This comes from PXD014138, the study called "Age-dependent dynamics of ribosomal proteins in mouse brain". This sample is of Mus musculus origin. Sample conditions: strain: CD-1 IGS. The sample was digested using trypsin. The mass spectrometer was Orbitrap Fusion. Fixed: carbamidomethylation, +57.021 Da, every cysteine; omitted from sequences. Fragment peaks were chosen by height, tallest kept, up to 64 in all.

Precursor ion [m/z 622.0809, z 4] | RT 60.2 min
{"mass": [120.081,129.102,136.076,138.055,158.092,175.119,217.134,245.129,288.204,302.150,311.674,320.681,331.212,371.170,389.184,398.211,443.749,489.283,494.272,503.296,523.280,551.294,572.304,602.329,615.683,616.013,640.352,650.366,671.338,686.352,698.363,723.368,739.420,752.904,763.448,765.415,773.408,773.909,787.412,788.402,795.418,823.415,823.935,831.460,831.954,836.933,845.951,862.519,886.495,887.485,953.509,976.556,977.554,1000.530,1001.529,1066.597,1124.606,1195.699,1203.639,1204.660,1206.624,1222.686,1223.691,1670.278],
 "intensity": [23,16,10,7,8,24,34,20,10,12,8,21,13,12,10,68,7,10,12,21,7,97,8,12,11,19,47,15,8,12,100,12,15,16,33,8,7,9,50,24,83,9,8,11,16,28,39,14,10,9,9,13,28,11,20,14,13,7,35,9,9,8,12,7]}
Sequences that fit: {"KKEADNPGILHPFGSVPFGYGVR": 0.99}
Elemental formula: C115H173N31O31
Calculated mass: 2484.2914 Da
Precursor mass error: +1.3 ppm
Backbone bonds with an ion: 13 of 22
Taxon: Mus musculus
Annotated peaks:
175.119,y1
331.212,y3
494.272,y4
551.294,y5
698.363,y6
795.418,y7
398.211,y7++
129.102,b2++
572.304,b5
686.352,b6
953.509,b9
1066.597,b10
1203.639,b11
602.329,b11++
752.904,b14++
845.951,b16++
158.092,y1-NH3
787.412,b15-H2O++
217.134,int(PF-CO)
245.129,int(PF)
302.150,int(PFG)
389.184,int(PFGS)
120.081,F immonium
136.076,Y immonium
Probably mixed in: APIRPDIVNFVHTNLR (3+), giving y2 288.204, y4 503.296, y5 640.352, b6 650.366, y6 739.420, b7 763.448, b8 862.519, y7 886.495, b9 976.556, y8 1000.530